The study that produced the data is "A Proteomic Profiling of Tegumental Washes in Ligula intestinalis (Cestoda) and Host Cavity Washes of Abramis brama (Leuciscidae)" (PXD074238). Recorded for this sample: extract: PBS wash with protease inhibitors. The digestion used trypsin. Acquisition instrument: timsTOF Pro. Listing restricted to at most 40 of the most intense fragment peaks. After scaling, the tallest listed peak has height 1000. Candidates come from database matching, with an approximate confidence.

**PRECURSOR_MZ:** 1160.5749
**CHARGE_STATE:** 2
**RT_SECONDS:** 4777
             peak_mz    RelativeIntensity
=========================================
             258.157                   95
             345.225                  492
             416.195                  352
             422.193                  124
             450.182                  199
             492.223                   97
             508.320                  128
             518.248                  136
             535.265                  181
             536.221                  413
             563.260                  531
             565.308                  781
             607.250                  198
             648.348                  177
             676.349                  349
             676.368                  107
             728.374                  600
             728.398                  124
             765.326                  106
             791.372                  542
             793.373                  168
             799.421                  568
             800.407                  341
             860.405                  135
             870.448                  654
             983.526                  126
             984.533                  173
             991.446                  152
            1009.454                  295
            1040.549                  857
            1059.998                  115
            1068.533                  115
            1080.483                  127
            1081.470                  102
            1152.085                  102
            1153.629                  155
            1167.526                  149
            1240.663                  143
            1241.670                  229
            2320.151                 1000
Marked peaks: 345.225 -> y3 +GIR, 565.308 -> y5 +GY, 728.374 -> y6 +Y, 799.421 -> y7 +A, 870.448 -> y8 +A, 983.526 -> y9 +L, 1040.549 -> y10 +G, 1153.629 -> y11 +L, 1240.663 -> y12 +S, 1068.533 -> y20^2, 416.195 -> b4, 563.260 -> b5 +F, 676.349 -> b6 +L, 791.372 -> b7 +D, 1009.454 -> b9 +SM, 1080.483 -> b10 +A, 1167.526 -> b11 +S, 1059.998 -> y20-17^2, 860.405 -> b8-18, 991.446 -> b9-18, 535.265 -> a5, 2320.151 -> p, 450.182 -> int AAC[Carbamidomethyl]F, 492.223 -> int AC[Carbamidomethyl]FL
Potential peptides:
#1 LAAC[Carbamidomethyl]FLDSMASLGLAAYGYGIR, confident, 99%
Modified residues: carbamidomethylation on C4; Monoisotopic mass: 2319.1392 Da; Mass error: -1.7 ppm; Intensity explained: 76%; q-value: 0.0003